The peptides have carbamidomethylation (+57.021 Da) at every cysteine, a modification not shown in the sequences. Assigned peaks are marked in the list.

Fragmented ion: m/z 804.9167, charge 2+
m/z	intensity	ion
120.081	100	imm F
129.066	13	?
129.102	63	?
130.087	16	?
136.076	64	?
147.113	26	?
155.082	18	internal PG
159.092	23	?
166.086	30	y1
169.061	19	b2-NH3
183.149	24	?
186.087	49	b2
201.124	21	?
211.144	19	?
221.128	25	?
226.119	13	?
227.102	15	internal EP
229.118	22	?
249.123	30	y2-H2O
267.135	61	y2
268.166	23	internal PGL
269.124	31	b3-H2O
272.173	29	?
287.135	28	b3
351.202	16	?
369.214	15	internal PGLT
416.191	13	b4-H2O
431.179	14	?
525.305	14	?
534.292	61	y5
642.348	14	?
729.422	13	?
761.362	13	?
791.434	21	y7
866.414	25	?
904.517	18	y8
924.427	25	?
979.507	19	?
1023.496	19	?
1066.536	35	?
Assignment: GQTFAEALKEPGLTF - confident
Formula: C74H113N17O23; Matched intensity: 48%; Bonds covered: 7 of 14

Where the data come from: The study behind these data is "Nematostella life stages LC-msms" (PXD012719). Species: Nematostella vectensis. The digesting enzyme was trypsin. Instrument and fragmentation method: Q Exactive, HCD.